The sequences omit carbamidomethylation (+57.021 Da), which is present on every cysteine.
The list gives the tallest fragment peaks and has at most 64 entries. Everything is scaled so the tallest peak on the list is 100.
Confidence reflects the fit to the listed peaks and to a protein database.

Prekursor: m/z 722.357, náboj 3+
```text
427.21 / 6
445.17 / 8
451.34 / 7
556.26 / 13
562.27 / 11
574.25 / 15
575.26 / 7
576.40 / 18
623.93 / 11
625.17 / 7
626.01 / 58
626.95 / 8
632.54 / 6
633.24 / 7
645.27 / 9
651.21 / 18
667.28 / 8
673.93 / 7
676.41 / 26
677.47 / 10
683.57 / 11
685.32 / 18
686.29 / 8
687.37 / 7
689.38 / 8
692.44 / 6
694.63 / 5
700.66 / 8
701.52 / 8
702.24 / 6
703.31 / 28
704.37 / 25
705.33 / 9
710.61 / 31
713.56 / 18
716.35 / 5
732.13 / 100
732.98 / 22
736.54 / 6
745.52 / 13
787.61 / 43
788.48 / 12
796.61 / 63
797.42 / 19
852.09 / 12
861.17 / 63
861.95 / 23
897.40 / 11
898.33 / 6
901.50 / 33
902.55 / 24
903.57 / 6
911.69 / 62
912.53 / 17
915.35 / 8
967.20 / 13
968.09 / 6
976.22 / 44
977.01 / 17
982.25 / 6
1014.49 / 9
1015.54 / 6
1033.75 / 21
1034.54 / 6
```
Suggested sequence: VDETEEPDVHLPQPYAVAR 99%
Modified residues: none | Chemical formula: C95H145N25O33 | Monoisotopic mass: 2164.0437 Da | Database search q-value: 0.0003 | Order not shown by the fragments: V9-L11, P12-Q13, P14-R19
Peak identities: b4-H2O = 427.21 | b4 = 445.17 | y8^2 = 451.34 | b5-H2O = 556.26 | y5-NH3 = 562.27 | b5 = 574.25 | b5 M+1 = 575.26 | b10^2 or y10^2 = 576.40 | b11-H2O^2 = 623.93 | y11^2 = 626.01 | y17^3 = 651.21 | y6 = 676.41 | y6 M+1 = 677.47 | y12^2 = 683.57 | b6-H2O = 685.32 | b6-H2O M+1 = 686.29 | b6 = 703.31 | y13^2 = 732.13 | b13^2 = 745.52 | y14^2 = 796.61 | y15^2 = 861.17 | b8-H2O = 897.40 | b8-H2O M+1 = 898.33 | y8 = 901.50 | y8 M+1 = 902.55 | y16^2 = 911.69 | b8 = 915.35 | y17^2 = 976.22 | b9 or y9 = 1014.49 | y18^2 = 1033.75

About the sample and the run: Sample conditions: run type: standard; material: synthetic tryptic peptide pool. Acquisition details: instrument Orbitrap Fusion ETD, fragmentation CID. Fragment masses are of low resolution, good to about 0.5 m/z. Origin: chemical peptide synthesis.